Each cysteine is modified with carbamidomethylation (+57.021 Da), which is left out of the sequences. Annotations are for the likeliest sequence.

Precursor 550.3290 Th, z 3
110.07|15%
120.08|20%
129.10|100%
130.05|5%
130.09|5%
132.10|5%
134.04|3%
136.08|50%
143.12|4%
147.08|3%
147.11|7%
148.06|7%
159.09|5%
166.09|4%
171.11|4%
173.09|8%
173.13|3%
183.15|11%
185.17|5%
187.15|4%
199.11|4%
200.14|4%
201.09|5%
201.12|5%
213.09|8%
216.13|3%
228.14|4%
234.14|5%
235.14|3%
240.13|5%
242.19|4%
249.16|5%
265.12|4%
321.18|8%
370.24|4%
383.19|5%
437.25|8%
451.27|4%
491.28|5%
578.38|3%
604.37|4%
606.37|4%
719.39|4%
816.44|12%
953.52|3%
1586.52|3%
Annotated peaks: [(147.11, "y1"), (234.14, "y2"), (321.18, "y3"), (491.28, "y5"), (604.37, "y6"), (719.39, "y7"), (816.44, "y8"), (953.52, "y9"), (129.10, "y1-H2O"), (130.09, "y1-NH3"), (216.13, "y2-H2O"), (110.07, "immonium H")]
Leading candidate: KVLKQVHPDIGISSK (99%)
PTMs: none
Molecular formula: C74H129N21O21
Monoisotopic mass: 1647.9672 Da
Precursor mass error: -1.2 ppm
Matched intensity: 44%
Cleavages seen: 8 of 14
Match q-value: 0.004
Measured neutral mass: 1647.965 Da

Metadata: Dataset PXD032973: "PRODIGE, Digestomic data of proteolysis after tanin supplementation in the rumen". Organism of origin: Medicago x varia. The study examines how tannin supplementation affects the fate of dietary alfalfa protein along the ruminant digestive tract, using a dynamic in vitro digester under controlled conditions. Peptides and proteins released during digestion were identified by high-resolution LC-MS/MS with label-free quantitation. Take into account that no protease digestion was applied to these peptides.